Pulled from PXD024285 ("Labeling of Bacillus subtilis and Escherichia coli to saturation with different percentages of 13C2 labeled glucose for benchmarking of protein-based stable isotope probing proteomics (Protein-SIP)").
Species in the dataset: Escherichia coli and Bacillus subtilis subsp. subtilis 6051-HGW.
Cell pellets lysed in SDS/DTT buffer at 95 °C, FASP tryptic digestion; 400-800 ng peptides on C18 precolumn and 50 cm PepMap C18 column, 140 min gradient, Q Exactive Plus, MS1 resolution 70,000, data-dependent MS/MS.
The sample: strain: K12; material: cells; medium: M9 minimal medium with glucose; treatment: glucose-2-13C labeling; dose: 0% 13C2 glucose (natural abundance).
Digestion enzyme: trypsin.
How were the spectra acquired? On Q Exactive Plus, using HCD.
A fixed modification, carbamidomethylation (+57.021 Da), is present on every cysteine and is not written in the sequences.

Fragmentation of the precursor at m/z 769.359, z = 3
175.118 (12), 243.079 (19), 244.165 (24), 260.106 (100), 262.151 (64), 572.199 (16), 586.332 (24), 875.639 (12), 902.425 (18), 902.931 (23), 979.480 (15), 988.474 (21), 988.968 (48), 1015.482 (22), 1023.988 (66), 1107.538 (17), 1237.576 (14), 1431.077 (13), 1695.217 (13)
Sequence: MQATATTLDHEQEYTPINSR (90%)
Mods: none
Molecular formula: C96H152N28O36S
Calculated monoisotopic mass: 2305.0645 Da
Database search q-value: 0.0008
Protein match: Inner membrane metabolite transport protein YhjE (yhjE, P37643)
Taxon: Escherichia coli
Measured neutral mass: 2305.055 Da
Stretches of unproven order: M1-Q2, T4-A5, T6-E11, E13-T15, P16-N18
Fragment matches: 175.118 is y1; 262.151 is y2; 586.332 is y5; 979.480 is y8; 1107.538 is y9; 902.425 is y15(2+); 988.474 is y17(2+); 1023.988 is y18(2+); 260.106 is b2; 1015.482 is y18-NH3(2+); 243.079 is b2-NH3; 902.931 is y15(2+) M+1; 988.968 is y17(2+) M+1